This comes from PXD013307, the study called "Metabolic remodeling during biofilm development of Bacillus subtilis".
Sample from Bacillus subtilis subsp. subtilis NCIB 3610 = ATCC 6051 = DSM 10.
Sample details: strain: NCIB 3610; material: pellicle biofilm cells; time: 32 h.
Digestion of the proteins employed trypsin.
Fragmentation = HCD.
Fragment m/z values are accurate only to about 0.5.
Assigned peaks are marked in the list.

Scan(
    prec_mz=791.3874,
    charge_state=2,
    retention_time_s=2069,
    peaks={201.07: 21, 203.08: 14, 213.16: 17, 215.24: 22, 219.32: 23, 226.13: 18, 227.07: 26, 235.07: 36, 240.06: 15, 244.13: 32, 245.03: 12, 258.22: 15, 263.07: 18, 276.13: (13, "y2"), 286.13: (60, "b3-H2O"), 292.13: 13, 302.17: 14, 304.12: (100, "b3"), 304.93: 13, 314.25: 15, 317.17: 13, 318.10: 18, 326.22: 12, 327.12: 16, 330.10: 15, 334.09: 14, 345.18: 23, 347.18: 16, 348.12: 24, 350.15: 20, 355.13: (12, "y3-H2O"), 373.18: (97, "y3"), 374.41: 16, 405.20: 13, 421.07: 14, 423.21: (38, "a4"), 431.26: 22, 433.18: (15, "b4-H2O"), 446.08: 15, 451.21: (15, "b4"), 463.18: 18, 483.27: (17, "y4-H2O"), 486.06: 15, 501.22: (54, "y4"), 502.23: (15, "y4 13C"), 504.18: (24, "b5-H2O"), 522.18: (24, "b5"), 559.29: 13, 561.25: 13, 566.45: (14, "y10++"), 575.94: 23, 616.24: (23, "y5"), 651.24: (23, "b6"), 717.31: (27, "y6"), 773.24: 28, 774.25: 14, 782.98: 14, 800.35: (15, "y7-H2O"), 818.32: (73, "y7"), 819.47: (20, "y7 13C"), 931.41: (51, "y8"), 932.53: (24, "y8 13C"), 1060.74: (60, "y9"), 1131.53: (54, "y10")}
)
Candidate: TSDFAEITTDKPEK
Probability correct: 99%
Modified residues: none
Calculated mass: 1580.7570 Da
Mass error: +2.1 ppm
Backbone bonds with an ion: 10 of 13
Species: Bacillus subtilis
Order taken from the database: T1-D3, E13-K14